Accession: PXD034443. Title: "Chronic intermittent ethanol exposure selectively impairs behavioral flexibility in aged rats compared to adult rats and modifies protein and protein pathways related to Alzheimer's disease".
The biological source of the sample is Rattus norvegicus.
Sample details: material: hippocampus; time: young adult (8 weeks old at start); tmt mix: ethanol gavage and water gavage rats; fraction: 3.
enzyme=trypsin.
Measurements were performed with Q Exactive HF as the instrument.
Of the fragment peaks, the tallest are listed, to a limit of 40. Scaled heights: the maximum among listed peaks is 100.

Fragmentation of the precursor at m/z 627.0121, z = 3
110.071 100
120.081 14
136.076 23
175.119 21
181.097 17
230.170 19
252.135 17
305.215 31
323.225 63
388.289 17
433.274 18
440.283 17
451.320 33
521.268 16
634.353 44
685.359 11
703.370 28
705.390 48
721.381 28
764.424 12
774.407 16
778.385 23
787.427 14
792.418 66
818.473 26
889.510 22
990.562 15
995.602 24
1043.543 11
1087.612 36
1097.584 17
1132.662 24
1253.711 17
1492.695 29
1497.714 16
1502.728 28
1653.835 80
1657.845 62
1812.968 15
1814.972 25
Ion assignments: y1 at 175.119, y5 at 521.268, y7 at 705.390, y8 at 818.473, y9 at 889.510, y10 at 990.562, y11 at 1087.612, b1 at 433.274, b3 at 634.353, b4 at 721.381, b5 at 792.418, y5-H2O^2 at 252.135, b4-H2O at 703.370, b5-H2O at 774.407, b8-H2O at 1043.543, a5 at 764.424, whole tag at 305.215
Assignment: [+304.2071]-QNSSAPTALALTSASR
Est. probability: 99%
Also possible: none in contention
Mods: a TMTpro tag on the N-terminus; Elemental formula: C72[13C]7H136N22[15N]2O28; Theoretical neutral mass: 1878.0131 Da; Precursor mass error: +0.7 ppm; Cleavages seen: 10 of 15; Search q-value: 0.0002; Precursor neutral mass: 1878.014 Da